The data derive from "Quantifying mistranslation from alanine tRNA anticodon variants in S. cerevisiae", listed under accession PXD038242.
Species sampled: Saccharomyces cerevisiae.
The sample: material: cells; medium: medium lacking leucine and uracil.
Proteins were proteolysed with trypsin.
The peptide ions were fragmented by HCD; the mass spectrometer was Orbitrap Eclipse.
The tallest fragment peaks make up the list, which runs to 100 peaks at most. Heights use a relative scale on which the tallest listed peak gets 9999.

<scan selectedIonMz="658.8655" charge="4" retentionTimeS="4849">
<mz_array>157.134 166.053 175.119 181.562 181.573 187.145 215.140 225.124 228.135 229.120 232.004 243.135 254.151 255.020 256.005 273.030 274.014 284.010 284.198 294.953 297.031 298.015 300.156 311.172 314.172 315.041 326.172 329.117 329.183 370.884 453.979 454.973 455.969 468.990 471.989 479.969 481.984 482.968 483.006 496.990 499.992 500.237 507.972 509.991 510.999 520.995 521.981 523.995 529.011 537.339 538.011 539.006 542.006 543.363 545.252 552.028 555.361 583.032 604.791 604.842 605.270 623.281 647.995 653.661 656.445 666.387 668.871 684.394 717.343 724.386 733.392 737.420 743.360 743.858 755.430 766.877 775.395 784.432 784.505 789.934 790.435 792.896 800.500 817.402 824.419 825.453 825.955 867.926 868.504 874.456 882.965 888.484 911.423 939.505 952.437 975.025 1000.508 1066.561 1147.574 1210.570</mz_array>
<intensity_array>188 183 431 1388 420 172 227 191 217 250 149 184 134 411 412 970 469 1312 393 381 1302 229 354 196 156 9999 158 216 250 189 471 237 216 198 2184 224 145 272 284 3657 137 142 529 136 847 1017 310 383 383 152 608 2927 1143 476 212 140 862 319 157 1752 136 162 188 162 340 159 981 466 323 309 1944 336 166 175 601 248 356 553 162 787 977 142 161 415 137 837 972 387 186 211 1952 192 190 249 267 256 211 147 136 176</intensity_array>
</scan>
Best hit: GK(+42.01)TLLEAIDAIEQPSRPTDK(+42.01)PLR (confidence 85%); or something else (confidence 15%)
Modifications: acetylation on K2 and acetylation on K20
Chemical formula: C115H194N32O38
Precursor error: +3.7 ppm
Explained intensity: 21%
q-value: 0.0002
Protein: Elongation factor 1-alpha (TEF1, P02994)
Protein positions: 223-245
Precursor neutral mass: 2631.433 Da
Explained peaks: 175.119 = y1 | 228.135 = b2 | 300.156 = int(AID) | 311.172 = b3-H2O | 314.172 = int(LEA) | 329.183 = b3 | 537.339 = b5-H2O | 604.842 = y10²⁺ | 666.387 = b6-H2O | 668.871 = y11²⁺ | 684.394 = b6 | 724.386 = y12-H2O²⁺ | 733.392 = y12²⁺ | 737.420 = b7-H2O | 755.430 = b7 | 789.934 = y13²⁺ | 790.435 = y13²⁺ iso1 | 825.453 = y14²⁺ | 825.955 = y14²⁺ iso1 | 939.505 = y16²⁺ | 975.025 = y17²⁺